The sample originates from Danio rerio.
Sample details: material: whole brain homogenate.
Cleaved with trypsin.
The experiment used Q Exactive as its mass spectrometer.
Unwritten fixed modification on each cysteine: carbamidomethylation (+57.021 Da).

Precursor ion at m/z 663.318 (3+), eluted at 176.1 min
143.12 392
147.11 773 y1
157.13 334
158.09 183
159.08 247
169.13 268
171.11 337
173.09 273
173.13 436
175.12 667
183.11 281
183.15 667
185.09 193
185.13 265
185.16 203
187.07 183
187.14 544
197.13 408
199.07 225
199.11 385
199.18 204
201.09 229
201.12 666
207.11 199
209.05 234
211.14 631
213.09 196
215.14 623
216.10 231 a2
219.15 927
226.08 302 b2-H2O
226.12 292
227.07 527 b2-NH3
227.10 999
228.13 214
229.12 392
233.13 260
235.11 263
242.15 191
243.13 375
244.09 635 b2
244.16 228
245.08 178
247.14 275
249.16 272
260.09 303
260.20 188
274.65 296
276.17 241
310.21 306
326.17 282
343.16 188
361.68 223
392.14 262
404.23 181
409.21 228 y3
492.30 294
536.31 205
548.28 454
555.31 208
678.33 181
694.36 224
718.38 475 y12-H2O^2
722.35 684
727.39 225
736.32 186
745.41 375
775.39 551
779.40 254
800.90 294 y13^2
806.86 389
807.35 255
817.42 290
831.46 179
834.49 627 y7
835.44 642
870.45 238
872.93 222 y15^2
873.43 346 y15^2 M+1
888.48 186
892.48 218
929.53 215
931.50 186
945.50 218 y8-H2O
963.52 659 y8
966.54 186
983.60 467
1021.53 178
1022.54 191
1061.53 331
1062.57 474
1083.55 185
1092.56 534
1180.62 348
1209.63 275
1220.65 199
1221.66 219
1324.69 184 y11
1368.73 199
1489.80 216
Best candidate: DQGSFEDFVEGLRVFDK
Conf.: strong
PTMs: none
Monoisotopic mass: 1986.9323 Da
Bond coverage: 7 of 16
Protein match: Myosin light polypeptide 6 isoform X1 (myl6, F1QWU4)
Protein's organism: Danio rerio
Observed mass: 1986.932 Da
Residues the ladder does not order: D1-Q2, G3-S4, F5-E6, D7-V9, G11-V14, F15-D16